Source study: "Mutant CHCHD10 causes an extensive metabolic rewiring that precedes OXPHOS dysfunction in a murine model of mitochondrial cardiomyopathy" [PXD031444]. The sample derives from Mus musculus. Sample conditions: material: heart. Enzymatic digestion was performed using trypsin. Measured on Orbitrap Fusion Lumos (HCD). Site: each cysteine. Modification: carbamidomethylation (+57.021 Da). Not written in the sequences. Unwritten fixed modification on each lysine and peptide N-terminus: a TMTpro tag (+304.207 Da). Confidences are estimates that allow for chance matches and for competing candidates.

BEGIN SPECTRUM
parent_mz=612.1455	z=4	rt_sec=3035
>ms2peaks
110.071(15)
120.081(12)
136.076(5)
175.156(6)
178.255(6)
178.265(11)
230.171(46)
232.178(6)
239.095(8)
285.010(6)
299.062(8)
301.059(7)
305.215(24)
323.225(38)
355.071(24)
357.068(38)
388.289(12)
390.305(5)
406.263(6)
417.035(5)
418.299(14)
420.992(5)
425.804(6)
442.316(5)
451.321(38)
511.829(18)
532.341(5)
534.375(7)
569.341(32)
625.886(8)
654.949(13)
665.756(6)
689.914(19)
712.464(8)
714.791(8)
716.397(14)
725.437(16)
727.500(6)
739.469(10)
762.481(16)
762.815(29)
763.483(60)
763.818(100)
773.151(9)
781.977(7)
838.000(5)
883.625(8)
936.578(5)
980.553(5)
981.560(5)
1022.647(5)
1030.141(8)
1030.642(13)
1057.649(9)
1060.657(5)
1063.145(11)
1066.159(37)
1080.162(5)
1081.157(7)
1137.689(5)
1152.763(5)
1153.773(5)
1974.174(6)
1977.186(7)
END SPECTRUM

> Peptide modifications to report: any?
The answer is no.

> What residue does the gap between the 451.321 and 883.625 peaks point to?
The match is lysine (K) with a TMTpro tag: gap 432.304, residue mass 432.302.

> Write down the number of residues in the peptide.
11 residues.

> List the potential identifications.
LKGDDLQAIKK - almost certain, 99%

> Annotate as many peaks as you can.
intact tag (305.215) | a1 (390.305) | b1 (418.299) | b2^2+ (425.804) | y2^2+ (442.316) | y1 (451.321) | b4^2+ (511.829) | y4^2+ (534.375) | b5^2+ (569.341) | b6^2+ (625.886) | y6^2+ (654.949) | b10^3+ (665.756) | b7^2+ (689.914) | y7^2+ (712.464) | b8^2+ (725.437) | b9^2+ (781.977) | y2 (883.625) | b4 (1022.647) | b5 (1137.689)

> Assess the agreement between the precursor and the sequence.
From the calculated m/z, 612.1441, an error of +2.3 ppm follows.

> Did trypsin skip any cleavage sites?
Yes, 2: after K2 and K10.

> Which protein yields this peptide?
Heterogeneous nuclear ribonucleoproteins C1/C2 (Hnrnpc, Q9Z204), residues 189 to 199.